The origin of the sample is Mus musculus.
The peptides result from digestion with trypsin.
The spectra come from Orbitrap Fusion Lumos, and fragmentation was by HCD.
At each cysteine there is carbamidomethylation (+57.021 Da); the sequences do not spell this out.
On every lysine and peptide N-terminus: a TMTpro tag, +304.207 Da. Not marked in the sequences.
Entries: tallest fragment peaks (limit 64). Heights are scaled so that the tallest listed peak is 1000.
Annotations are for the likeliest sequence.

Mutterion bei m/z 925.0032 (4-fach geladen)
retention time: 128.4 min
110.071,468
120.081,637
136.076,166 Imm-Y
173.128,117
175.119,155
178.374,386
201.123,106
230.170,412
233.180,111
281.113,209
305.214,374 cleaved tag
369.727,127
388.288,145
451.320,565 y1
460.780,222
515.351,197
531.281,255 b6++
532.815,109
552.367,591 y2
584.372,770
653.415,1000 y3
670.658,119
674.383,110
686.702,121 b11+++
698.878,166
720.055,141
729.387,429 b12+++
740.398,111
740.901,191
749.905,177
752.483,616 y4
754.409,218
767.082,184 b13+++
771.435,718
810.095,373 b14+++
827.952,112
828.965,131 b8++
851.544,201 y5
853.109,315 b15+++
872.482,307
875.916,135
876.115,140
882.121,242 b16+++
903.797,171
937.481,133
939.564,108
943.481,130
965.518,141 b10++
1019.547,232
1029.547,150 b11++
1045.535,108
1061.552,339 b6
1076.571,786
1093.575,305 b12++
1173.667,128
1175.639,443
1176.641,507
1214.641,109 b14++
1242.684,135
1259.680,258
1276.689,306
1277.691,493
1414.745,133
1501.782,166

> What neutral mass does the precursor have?
The calculation (m/z − 1.00728) × 4 returns 3695.984 Da.

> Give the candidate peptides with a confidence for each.
NREELDKYWSQQIEESTTVVTTK (99%)

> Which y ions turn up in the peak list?
y1, y2, y3, y4 and y5.

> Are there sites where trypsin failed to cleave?
Yes: after R2 and K7 (2 in all).